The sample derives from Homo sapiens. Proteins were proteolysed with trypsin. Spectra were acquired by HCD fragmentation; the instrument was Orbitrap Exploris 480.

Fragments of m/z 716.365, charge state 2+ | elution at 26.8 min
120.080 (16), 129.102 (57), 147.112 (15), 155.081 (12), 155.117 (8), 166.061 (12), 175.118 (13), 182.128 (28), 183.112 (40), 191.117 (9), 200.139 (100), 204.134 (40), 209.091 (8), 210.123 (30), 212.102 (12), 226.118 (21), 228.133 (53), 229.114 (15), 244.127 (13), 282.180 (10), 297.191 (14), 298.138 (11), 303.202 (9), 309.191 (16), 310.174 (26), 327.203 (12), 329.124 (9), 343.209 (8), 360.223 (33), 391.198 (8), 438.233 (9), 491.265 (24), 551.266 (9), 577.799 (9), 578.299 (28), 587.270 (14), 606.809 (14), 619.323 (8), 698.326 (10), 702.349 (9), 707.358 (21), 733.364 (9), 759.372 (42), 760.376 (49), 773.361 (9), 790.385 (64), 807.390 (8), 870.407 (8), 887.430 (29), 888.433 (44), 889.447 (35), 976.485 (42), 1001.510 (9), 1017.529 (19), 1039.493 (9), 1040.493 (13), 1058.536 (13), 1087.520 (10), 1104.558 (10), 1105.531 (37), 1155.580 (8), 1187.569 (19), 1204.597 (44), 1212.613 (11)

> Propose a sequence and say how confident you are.
QVVESVGNQMGVGK
P(correct): 99%
Other possibilities: none found

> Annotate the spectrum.
y1: 147.11
y2: 204.13
y3: 303.20
y4: 360.22
y5: 491.27
y6: 619.32
y7: 733.36
y8: 790.39
y9: 889.45
y10: 976.49
y11: 1105.53
y12: 1204.60
b2: 228.13
b3: 327.20
y1-H2O: 129.10
y8-NH3: 773.36
y11-H2O: 1087.52
y12-NH3: 1187.57
b2-H2O: 210.12
b3-H2O: 309.19
b3-NH3: 310.17
b4-H2O: 438.23
a2: 200.14
p-H2O++: 707.36
internal SVG-H2O: 226.12
internal SVG: 244.13

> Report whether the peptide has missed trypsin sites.
There are none.